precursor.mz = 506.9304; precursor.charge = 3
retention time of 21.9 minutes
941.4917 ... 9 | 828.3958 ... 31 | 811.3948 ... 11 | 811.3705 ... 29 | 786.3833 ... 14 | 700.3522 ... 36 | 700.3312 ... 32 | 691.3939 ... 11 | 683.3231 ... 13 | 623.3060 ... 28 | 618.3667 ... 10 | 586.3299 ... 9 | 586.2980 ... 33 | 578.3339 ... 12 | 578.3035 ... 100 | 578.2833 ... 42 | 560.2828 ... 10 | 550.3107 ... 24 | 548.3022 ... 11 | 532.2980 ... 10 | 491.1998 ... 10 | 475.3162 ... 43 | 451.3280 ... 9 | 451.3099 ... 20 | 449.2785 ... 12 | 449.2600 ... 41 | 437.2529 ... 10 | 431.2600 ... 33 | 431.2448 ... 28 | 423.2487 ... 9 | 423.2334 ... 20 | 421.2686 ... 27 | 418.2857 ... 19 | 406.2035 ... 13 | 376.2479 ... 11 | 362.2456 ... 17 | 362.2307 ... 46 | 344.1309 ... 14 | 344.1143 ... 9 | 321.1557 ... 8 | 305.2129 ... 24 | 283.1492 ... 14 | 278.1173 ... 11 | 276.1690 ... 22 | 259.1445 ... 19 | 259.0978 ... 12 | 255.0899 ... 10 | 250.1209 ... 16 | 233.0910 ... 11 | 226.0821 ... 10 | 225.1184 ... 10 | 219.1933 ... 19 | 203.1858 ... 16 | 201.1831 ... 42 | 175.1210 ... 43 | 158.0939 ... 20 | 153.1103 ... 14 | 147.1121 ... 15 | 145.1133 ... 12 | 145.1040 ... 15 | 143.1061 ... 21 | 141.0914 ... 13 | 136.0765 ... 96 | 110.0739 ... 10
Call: (itraq8)-GSELQNYFTR, almost certain, 99%
Theoretical neutral mass: 1517.7781 Da | Precursor mass error: -5.7 ppm | Cleavages seen: 9 of 9 | Organism: Arachis hypogaea | Order taken from the database: none
Ion assignments:
136.08	imm(Y)
158.09	y1-NH3+
175.12	y1+
259.14	y2-NH3+
276.17	y2+
305.21	whole tag
362.23	b1+
406.20	y3-NH3+
421.27	a2+
423.23	y3+
431.26	b2-H2O+
449.26	b2+
550.31	a3+
578.30	b3+
586.30	y4+
683.32	y5-NH3+
691.39	b4+
700.33	y5+
811.37	y6-NH3+
828.40	y6+
941.49	y7+

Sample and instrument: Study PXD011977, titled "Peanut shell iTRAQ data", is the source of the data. The specimen is from Arachis hypogaea. Digestion was done with trypsin. These spectra were measured on TripleTOF 5600.